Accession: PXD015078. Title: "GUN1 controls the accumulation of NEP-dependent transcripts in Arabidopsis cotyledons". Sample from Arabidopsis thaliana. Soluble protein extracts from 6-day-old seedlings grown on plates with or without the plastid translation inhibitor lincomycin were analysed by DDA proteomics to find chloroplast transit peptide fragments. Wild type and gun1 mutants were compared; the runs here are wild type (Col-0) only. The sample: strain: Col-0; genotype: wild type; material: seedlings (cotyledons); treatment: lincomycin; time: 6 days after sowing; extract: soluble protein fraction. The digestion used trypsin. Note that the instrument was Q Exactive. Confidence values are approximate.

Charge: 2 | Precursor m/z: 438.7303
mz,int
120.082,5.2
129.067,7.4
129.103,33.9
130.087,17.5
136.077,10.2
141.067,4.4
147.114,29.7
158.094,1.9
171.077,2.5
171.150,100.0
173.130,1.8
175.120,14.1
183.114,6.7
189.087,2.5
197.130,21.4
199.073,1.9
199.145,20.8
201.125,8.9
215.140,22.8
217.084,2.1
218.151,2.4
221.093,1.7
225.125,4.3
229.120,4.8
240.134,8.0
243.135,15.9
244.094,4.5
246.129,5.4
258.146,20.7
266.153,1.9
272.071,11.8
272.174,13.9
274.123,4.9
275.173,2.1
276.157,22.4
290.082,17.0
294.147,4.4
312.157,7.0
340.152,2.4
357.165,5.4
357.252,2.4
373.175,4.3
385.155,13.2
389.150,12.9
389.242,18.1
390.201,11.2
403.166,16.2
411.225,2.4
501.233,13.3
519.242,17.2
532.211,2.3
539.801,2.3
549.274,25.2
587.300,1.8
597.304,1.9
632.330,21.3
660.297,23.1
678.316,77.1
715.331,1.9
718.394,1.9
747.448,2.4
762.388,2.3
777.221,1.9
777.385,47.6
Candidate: VVEC(cam)LEK
Est. probability: 0.99
Modifications: carbamidomethylation on C4; Molecular formula: C37H65N9O13S; Monoisotopic mass: 875.4423 Da; Precursor mass error: +4.3 ppm; Share of listed intensity explained: 69%; Stretches of unproven order: none
Peak assignments: a2 171.150; y5 678.316; y6 777.385; y1-H2O 129.103; y1 147.114; y4 549.274; internal-LE-CO 215.140; y2 276.157; b2 199.145; y2-H2O 258.146; y3 389.242; y1-NH3 130.087; internal-EC(cam) 290.082; internal-EC(cam)L 403.166; internal-LE 243.135; internal-EC(cam)L-H2O 385.155; internal-VEC(cam) 389.150; internal-EC(cam)-H2O 272.071; internal-VE-CO 201.125; internal-C(cam)L-CO 246.129; internal-C(cam)L 274.123; internal-VE 229.120; internal-LE-H2O 225.125; internal-EC(cam)LE 532.211